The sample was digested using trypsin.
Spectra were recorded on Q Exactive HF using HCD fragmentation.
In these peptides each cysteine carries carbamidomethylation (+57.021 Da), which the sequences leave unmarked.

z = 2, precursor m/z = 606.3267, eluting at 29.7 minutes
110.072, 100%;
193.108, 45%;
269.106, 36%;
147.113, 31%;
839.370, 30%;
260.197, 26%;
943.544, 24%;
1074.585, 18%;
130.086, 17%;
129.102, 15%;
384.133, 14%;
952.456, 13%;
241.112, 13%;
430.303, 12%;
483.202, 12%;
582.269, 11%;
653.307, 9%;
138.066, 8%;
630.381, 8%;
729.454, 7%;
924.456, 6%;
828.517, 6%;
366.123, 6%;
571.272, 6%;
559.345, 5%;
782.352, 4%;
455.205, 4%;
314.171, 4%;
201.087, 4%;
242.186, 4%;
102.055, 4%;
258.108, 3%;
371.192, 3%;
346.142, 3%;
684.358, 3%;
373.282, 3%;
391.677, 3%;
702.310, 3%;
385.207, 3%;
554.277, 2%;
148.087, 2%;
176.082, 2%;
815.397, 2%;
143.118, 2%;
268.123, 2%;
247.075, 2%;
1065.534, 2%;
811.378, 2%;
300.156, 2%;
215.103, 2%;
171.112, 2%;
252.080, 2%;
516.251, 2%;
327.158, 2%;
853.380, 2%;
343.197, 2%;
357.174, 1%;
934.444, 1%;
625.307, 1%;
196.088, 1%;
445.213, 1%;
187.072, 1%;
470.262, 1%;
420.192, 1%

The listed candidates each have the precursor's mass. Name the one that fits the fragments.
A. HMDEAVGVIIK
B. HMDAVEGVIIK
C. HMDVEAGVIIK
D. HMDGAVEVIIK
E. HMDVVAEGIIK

E (HMDVVAEGIIK). The counts of b and y ions that match are 12 for A, 12 for B, 14 for C, 12 for D and 22 for E.

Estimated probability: 0.99
Explained peaks:
- 102.055: imm E
- 110.072: imm H
- 129.102: y_1-18
- 130.086: y_1-17
- 143.118: VA-28 internal
- 147.113: y_1
- 171.112: VA internal
- 187.072: EG internal
- 201.087: AE internal
- 215.103: DV internal
- 241.112: a_2
- 242.186: y_2-18
- 247.075: MD internal
- 258.108: AEG internal
- 260.197: y_2
- 269.106: b_2
- 300.156: VAE internal
- 314.171: DVV internal
- 327.158: b_6(2+)
- 346.142: MDV internal
- 357.174: VAEG internal
- 366.123: b_3-18
- 371.192: AEGI internal
- 373.282: y_3
- 384.133: b_3
- 385.207: DVVA internal
- 391.677: b_7(2+)
- 420.192: b_8(2+)
- 430.303: y_4
- 445.213: MDVV internal
- 455.205: a_4
- 483.202: b_4
- 554.277: a_5
- 559.345: y_5
- 582.269: b_5
- 630.381: y_6
- 653.307: b_6
- 729.454: y_7
- 782.352: b_7
- 811.378: a_8
- 828.517: y_8
- 839.370: b_8
- 924.456: a_9
- 934.444: b_9-18
- 943.544: y_9
- 952.456: b_9
- 1065.534: b_10
- 1074.585: y_10